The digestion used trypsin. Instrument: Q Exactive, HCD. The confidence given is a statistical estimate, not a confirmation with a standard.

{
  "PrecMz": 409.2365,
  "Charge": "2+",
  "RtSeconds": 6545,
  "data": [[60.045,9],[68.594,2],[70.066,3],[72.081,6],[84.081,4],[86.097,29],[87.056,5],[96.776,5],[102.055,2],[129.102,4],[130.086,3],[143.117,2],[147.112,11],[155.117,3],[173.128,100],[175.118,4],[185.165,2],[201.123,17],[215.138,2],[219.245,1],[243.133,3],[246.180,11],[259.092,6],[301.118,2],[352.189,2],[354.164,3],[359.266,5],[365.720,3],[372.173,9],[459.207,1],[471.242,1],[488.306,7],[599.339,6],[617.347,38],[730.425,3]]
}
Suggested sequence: TVEELVK (confidence 70%) / SIEELVK (confidence 15%) / another sequence or form (confidence 15%)
Observed mass: 816.458 Da
Peak annotations, taking the likeliest candidate: 173.128 a2, 617.347 y5, 86.097 imm(L/I), 201.123 b2, 246.180 y2, 147.112 y1, 372.173 int EEL, 488.306 y4, 599.339 y5-18, 259.092 int EE, 72.081 imm(V), 359.266 y3, 84.081 imm(K-17), 129.102 y1-18, 130.086 y1-17, 354.164 int EEL-18, 243.133 int EL, 102.055 imm(E), 215.138 int EL-28, 471.242 int VEEL, 459.207 b4